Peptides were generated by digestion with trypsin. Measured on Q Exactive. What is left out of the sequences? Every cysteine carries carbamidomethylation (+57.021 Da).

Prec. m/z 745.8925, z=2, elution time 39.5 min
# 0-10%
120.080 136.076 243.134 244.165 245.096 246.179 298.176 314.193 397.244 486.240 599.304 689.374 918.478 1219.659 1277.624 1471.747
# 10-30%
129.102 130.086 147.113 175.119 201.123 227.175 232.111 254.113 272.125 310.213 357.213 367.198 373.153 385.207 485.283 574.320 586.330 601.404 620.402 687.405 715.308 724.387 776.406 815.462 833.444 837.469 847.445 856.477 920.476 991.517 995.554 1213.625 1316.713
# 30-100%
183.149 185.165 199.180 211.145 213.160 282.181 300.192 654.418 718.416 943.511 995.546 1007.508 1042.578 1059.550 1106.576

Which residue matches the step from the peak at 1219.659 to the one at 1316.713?
Gap: 97.054 | Match: proline (P) | Residue mass: 97.053

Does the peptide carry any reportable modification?
Yes, the peptide is modified: oxidation on M11.

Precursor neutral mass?
1489.770 Da [(m/z − 1.00728) × 2].

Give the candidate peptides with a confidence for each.
SSPLVSSDPTM(+15.99)LLK
Confidence in the match: confident
Could also be: none found

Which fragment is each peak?
129.102 = y1-H2O, 130.086 = y1-NH3, 147.113 = y1, 254.113 = b3-H2O, 272.125 = b3, 298.176 = internal SPL, 310.213 = internal PLV, 357.213 = a4, 367.198 = b4-H2O, 385.207 = b4, 397.244 = internal SPLV, 599.304 = internal PLVSSD, 654.418 = y6-CH4SO, 718.416 = y6, 833.444 = y7, 856.477 = y8-CH4SO, 920.476 = y8, 943.511 = y9-CH4SO, 1007.508 = y9, 1042.578 = y10-CH4SO, 1106.576 = y10, 1219.659 = y11, 1316.713 = y12
Looks chimeric with: VLSMPM(+15.99)QINDVVK [z=2] - 213.160 = b2, 246.179 = y2, 300.192 = b3, 574.320 = y5, 687.405 = y6, 815.462 = y7, 1059.550 = y9, 1277.624 = y11